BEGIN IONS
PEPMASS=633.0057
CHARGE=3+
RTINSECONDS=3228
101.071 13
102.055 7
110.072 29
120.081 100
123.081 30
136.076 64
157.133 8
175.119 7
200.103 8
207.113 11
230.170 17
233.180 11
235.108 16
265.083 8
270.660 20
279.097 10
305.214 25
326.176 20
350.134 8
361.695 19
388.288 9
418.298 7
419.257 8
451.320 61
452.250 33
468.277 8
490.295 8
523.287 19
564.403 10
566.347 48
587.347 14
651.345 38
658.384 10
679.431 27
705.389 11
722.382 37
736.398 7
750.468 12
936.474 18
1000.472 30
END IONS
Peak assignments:
| m/z | ion |
|---|---|
| 451.320 | y1 +K[TMTpro] |
| 566.347 | y2 +D |
| 679.431 | y3 +L |
| 750.468 | y4 +A |
| 452.250 | b1 +[TMTpro]-M[Oxidation] |
| 523.287 | b2 +A |
| 651.345 | b3 +Q |
| 722.382 | b4 +A |
| 1000.472 | b6 +YD |
| 587.347 | b3-CH4SO |
| 658.384 | b4-CH4SO |
| 936.474 | b6-CH4SO |
| 200.103 | int AQ |
| 207.113 | int AY-CO |
| 235.108 | int AY |
| 279.097 | int YD |
| 350.134 | int AYD |
| 101.071 | imm(Q) |
| 120.081 | imm(F) |
| 136.076 | imm(Y) |
| 305.214 | cleaved tag |
Possible identities:
#1 [TMTpro]-M[Oxidation]AQAYDFALDK[TMTpro], 99%
Modifications: a TMTpro tag on the N-terminus, oxidation on M1 and a TMTpro tag on K11; Molecular formula: C73[13C]14H135N15[15N]4O25S; Mass error: +0.2 ppm; Share of listed intensity explained: 71%; Backbone bonds with an ion: 9 of 10; Taxon: Homo sapiens

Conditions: The sample was obtained from Homo sapiens. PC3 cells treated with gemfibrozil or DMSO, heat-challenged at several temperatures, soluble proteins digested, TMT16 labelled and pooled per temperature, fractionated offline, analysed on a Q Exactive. Experimental condition: strain: PC3; fraction: 12. The enzyme used for digestion was trypsin. Setup: Q Exactive, HCD.